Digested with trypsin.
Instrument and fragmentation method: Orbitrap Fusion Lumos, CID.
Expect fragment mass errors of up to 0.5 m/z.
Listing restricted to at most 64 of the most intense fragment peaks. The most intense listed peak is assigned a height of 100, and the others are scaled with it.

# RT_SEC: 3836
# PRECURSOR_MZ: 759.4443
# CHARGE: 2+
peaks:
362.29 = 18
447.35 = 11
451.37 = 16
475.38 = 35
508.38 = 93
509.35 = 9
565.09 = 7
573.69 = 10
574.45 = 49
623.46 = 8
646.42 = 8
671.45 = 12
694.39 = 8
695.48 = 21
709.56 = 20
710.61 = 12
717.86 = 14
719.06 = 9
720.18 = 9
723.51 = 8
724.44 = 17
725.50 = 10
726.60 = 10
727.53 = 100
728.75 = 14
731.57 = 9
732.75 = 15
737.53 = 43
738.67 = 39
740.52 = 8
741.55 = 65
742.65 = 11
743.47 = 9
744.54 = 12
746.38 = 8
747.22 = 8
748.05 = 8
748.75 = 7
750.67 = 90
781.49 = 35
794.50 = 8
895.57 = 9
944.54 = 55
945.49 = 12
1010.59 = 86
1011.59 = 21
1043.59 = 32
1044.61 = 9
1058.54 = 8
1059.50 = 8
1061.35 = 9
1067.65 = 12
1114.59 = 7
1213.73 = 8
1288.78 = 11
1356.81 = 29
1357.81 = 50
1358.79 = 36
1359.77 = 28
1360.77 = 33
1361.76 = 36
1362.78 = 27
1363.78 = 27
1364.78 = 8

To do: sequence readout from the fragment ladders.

For precursor m/z 759.4443 and charge 2+: neutral mass 1516.874 Da.

The y series is read from the C-terminus and starts from water plus a proton (19.018):
y1 451.37: +432.35 = K(+304.21)
y2 508.38: +57.01 = G
y3 623.46: +115.08 = D
y4 724.44: +100.98 = T
y5 781.49: +57.05 = G
y6 944.54: +163.05 = Y
y7 1043.59: +99.05 = V
MH+ minus the last y ion: 474.29 = maybe A + V, or G + L/I, after taking off the terminal +304.21; order not shown

b fragments, read from the N-terminus, starting with one proton (1.007):
b1 362.29: +361.28 = G with the terminal +304.21
b2 475.38: +113.09 = L/I
b3 574.45: +99.07 = V
b4 737.53: +163.08 = Y
b5 794.50: +56.97 = G
b6 895.57: +101.07 = T
b7 1010.59: +115.02 = D
b8 1067.65: +57.06 = G
Remainder from the last b ion to MH+ minus water: 432.22 = K(+304.21)

The match is the peptide (tmtpro)-GIVYGTDGK(tmtpro). Its calculated mass is 1516.875 Da. These steps cannot tell L from I.

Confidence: 0.99
Peak identities: 362.29 b1, 447.35 a2, 451.37 y1, 475.38 b2, 508.38 y2, 509.35 y2 isotope, 574.45 b3, 623.46 y3, 724.44 y4, 725.50 y4 isotope, 737.53 b4, 750.67 p-H2O^2, 781.49 y5, 794.50 b5, 895.57 b6, 944.54 y6, 945.49 y6 isotope, 1010.59 b7, 1011.59 b7 isotope, 1043.59 y7, 1044.61 y7 isotope, 1067.65 b8